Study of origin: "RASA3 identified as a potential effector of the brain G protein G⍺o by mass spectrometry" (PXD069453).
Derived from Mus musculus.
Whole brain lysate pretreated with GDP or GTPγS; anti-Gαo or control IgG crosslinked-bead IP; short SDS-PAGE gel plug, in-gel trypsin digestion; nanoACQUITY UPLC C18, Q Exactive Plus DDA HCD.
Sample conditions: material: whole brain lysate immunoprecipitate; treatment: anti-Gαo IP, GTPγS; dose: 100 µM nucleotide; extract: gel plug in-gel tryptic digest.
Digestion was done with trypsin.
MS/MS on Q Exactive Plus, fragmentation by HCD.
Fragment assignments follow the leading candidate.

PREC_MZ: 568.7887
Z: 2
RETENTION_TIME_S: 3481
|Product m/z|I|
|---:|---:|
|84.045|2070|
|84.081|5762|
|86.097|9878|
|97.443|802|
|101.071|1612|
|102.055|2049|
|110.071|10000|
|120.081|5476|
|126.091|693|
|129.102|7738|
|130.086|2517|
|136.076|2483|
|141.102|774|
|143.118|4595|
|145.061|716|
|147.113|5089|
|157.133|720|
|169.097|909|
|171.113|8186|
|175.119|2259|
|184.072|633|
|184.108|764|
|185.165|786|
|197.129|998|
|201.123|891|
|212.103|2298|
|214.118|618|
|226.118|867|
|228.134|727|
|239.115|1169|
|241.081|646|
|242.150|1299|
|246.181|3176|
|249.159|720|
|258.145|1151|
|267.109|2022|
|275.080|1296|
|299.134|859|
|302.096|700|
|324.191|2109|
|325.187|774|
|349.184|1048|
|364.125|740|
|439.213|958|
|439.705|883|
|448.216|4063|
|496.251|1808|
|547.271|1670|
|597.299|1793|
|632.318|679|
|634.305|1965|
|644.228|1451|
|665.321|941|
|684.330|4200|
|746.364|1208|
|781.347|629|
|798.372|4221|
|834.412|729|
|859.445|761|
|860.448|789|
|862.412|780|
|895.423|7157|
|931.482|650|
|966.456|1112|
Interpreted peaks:
- 86.097: Imm-L/I
- 120.081: Imm-F
- 141.102: AP-CO internal
- 143.118: a2
- 169.097: AP internal
- 171.113: b2
- 175.119: y1
- 184.108: PN-CO internal
- 212.103: PN internal
- 242.150: b3
- 299.134: PNS internal
- 349.184: y3
- 439.213: y8-H2O^2
- 439.705: y8-NH3^2
- 448.216: y8^2
- 496.251: y4
- 597.299: y5
- 684.330: y6
- 781.347: y7-NH3
- 798.372: y7
- 895.423: y8
- 966.456: y9
Match: GLAPNSTFSSR, 0.99
Chemical formula: C48H77N15O17
Share of listed intensity explained: 47%
Backbone bonds with an ion: 8 of 10
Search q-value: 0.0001
Protein match: 480-kDa ankyrinG (Ank3, W6PPR4)
Neutral mass: 1135.563 Da